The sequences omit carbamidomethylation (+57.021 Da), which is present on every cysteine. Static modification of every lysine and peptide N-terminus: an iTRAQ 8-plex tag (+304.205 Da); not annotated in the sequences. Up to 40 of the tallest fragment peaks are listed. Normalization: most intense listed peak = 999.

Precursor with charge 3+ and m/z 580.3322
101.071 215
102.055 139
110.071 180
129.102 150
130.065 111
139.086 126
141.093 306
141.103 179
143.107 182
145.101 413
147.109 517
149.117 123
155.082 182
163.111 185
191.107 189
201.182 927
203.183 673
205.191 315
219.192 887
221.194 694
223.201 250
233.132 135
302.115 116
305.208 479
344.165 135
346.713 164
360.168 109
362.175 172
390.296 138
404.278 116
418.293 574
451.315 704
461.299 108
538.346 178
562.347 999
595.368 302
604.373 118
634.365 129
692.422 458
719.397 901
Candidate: IWDISQPGSK (confidence 99%)
Molecular formula: C65[13C]14H127N19[15N]2O22
Calculated monoisotopic mass: 1737.9875 Da
Precursor error: -7.3 ppm
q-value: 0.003
Measured neutral mass: 1737.975 Da
Order taken from the database: I4-Q6
Peak assignments:
101.071	imm. Q
305.208	cleaved tag
346.713	y4^2+
390.296	a1
418.293	b1
451.315	y1
538.346	y2
595.368	y3
604.373	b2
692.422	y4
719.397	b3

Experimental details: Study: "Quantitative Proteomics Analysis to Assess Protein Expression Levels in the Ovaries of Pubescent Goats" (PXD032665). Species of origin: Capra hircus. The sample: strain: Anhui white goat; material: ovary; itraq mix: prepubertal and pubertal ovaries. Digested with trypsin. Instrument: Q Exactive HF.